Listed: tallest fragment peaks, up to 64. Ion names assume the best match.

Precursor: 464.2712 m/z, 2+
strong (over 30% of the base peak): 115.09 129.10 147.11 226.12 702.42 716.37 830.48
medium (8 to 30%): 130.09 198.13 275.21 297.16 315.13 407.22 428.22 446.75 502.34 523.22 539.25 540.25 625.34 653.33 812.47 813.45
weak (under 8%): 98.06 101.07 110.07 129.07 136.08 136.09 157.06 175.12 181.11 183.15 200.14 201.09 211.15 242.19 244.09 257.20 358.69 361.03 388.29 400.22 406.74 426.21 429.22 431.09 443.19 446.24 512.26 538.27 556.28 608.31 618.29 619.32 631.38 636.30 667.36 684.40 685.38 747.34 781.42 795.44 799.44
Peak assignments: {"147.11": "y1 +K", "275.21": "y2 +K", "388.29": "y3 +L", "502.34": "y4 +N", "631.38": "y5 +E", "702.42": "y6 +A", "830.48": "y7 +Q", "226.12": "b2 +PQ", "297.16": "b3 +A", "540.25": "b5 +EN", "653.33": "b6 +L", "781.42": "b7 +K", "129.10": "y1-H2O", "130.09": "y1-NH3", "257.20": "y2-H2O", "812.47": "y7-H2O", "813.45": "y7-NH3", "406.74": "y7-H2O++", "523.22": "b5-NH3", "636.30": "b6-NH3", "198.13": "a2", "625.34": "a6", "201.09": "internal-AE", "242.19": "internal-LK", "244.09": "internal-EN", "315.13": "internal-AEN", "428.22": "internal-AENL", "443.19": "internal-QAEN", "101.07": "Q immonium"}
Putative peptide: PQAENLKK
How sure: high, 99%
Mods: none
Formula: C40H70N12O13
Monoisotopic mass: 926.5185 Da
Error: +10.0 ppm
Bond coverage: 7 of 7
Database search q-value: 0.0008
Precursor neutral mass: 926.528 Da
Cleavage: one end was not made by the enzyme

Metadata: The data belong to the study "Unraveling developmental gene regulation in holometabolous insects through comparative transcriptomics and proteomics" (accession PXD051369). Sample species: Bombyx mori. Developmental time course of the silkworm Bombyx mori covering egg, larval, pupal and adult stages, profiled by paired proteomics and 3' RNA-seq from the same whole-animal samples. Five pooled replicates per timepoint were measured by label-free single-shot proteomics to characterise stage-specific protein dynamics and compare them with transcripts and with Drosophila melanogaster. Cleavage enzyme: trypsin. Setup: Orbitrap Exploris 480, HCD.